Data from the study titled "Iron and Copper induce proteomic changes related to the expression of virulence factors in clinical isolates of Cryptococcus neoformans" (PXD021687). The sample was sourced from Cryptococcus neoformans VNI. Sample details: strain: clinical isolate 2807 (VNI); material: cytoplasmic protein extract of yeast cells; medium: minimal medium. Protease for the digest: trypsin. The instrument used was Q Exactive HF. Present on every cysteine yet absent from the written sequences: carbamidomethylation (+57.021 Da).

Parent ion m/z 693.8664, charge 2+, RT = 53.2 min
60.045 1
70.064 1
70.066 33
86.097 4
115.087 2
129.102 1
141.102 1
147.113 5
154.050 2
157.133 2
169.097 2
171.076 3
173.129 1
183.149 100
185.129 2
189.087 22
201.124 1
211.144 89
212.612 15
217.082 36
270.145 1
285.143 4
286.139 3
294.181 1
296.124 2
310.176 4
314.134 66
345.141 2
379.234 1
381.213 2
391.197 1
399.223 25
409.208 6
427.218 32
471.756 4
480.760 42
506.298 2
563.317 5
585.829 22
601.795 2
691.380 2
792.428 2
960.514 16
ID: SEPIPATQGPVYK - very high, 99%
Modified residues: none
Calculated mass: 1385.7191 Da
Precursor error: -0.6 ppm
Matched intensity: 93%
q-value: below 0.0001
From protein: Protein disulfide-isomerase (CNAG_06240, J9VW50)
Species: Cryptococcus neoformans
Stretches of unproven order: S1-E2, P5-A6, P10-V11
Annotation: [(60.045, "a1+"), (70.066, "immonium P"), (86.097, "immonium L/I"), (129.102, "y1-H2O+"), (141.102, "internal PA-CO"), (147.113, "y1+"), (169.097, "internal PA"), (183.149, "internal PI-CO"), (189.087, "a2+"), (211.144, "internal PI"), (217.082, "b2+"), (270.145, "internal PAT"), (286.139, "a3+"), (296.124, "b3-H2O+"), (310.176, "y2+"), (314.134, "b3+"), (379.234, "internal PIPA"), (399.223, "a4+"), (409.208, "b4-H2O+"), (427.218, "b4+"), (471.756, "y9-H2O++"), (480.760, "y9++"), (506.298, "y4+"), (563.317, "y5+"), (585.829, "y11++"), (691.380, "y6+"), (792.428, "y7+"), (960.514, "y9+")]